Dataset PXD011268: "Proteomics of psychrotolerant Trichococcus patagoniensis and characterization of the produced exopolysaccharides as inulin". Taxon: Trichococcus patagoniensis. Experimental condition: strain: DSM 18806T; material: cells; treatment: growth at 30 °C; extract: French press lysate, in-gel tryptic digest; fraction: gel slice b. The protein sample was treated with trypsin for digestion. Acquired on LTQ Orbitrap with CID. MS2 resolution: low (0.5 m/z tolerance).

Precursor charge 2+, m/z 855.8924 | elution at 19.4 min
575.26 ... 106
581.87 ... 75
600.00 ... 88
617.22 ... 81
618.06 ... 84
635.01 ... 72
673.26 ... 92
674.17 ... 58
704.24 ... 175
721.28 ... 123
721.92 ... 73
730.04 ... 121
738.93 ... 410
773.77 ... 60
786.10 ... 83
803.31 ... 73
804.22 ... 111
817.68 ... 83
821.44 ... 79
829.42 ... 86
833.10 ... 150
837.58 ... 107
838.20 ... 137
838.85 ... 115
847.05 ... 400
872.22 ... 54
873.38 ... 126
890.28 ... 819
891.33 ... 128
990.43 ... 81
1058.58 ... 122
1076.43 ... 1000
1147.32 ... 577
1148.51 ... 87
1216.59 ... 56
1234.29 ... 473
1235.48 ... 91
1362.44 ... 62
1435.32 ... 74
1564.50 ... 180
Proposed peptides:
#1 SFNQSAWGEENGKEK, probability 99%
Elemental formula: C73H107N21O27
Calculated monoisotopic mass: 1709.7645 Da
Intensity explained: 78%
Bond coverage: 11 of 14
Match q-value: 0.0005
Assignments: y9 = 1076.43 | y8 = 890.28 | y10 = 1147.32 | y11 = 1234.29 | y13²⁺ = 738.93 | precursor-H2O²⁺ = 847.05 | b14 = 1564.50 | y6 = 704.24 | y7 = 833.10 | y8 iso1 = 891.33 | y8-NH3 = 873.38 | b7-NH3 = 804.22 | y5 = 575.26 | y11 iso1 = 1235.48 | y10 iso1 = 1148.51 | b6-NH3 = 618.06 | b6-H2O = 617.22 | b7 = 821.44 | b13 = 1435.32 | b6 = 635.01 | y12 = 1362.44 | b14-H2O²⁺ = 773.77 | y11-H2O = 1216.59 | y8-H2O = 872.22